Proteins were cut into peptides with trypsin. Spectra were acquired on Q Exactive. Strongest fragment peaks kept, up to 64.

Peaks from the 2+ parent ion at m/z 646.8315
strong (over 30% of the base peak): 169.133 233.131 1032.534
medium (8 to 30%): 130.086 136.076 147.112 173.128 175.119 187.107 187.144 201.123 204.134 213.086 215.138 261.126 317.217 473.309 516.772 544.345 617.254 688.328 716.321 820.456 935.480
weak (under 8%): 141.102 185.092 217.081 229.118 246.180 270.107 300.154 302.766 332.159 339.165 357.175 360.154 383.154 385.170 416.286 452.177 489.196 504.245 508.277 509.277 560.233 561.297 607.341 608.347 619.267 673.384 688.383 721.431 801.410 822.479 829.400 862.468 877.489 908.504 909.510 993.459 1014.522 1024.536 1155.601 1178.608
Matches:
1. M(+15.99)LPDFEAGVLGK (secure)
Elemental formula: C58H93N13O18S; Monoisotopic mass: 1291.6482 Da; Precursor mass error: +0.2 ppm; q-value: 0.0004; Order not shown by the fragments: M1-L2
Peak identities:
130.086 → y1-NH3
147.112 → y1
185.092 → internal PD-CO
187.107 → y2-NH3
204.134 → y2
213.086 → internal PD
233.131 → a2
261.126 → b2
317.217 → y3
357.175 → internal EAGV
360.154 → internal PDF
416.286 → y4
473.309 → y5
489.196 → internal PDFE
516.772 → y10^2+
544.345 → y6
560.233 → internal PDFEA
617.254 → internal PDFEAG
673.384 → y7
820.456 → y8
935.480 → y9
1014.522 → y10-H2O
1032.534 → y10